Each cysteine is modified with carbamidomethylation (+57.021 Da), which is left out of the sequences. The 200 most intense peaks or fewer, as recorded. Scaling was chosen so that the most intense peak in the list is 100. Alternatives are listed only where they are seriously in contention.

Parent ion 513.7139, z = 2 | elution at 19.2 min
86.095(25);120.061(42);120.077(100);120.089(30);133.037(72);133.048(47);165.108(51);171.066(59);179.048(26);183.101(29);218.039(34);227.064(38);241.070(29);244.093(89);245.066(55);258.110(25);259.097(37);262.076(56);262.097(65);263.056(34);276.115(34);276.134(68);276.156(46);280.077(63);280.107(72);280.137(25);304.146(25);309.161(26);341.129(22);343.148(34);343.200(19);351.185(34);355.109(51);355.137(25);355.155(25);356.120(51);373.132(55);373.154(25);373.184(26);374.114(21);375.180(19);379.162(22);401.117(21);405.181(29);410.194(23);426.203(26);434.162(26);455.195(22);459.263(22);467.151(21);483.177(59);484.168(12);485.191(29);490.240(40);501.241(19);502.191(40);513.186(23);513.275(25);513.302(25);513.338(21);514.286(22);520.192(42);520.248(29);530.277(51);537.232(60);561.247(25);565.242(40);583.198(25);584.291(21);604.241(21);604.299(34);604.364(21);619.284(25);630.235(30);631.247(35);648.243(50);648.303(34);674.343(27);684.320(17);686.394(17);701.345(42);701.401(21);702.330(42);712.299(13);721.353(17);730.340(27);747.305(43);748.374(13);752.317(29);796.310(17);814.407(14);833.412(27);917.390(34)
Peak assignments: 120.061 (y(1) +T); 280.107 (y(2) +C); 379.162 (y(3) +V); 276.134 (b(2) +FQ); 405.181 (b(3) +E); 520.192 (b(4) +D); 648.243 (b(5) +Q); 747.305 (b(6) +V); 262.076 (y(2)-H2O); 604.241 (y(5)-H2O); 258.110 (b(2)-H2O); 259.097 (b(2)-NH3); 502.191 (b(4)-H2O); 630.235 (b(5)-H2O); 631.247 (b(5)-NH3); 120.077 (a(1)); 373.132 (internal-QED)
What it could be:
  FQEDQVCT (confidence 0.99)
Mass error: +0.8 ppm; Intensity explained: 24%; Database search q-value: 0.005; Neutral mass: 1025.413 Da; Order taken from the database: F1-Q2

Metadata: Experimental condition: run type: fraction series; organism: Homo sapiens; strain: HEK293T; material: cells; extract: TrypN digest, SCX salt gradient fractionation; fraction: SCX fraction 4. Digestion protease: trypsin. Acquisition was done on Orbitrap Fusion Lumos.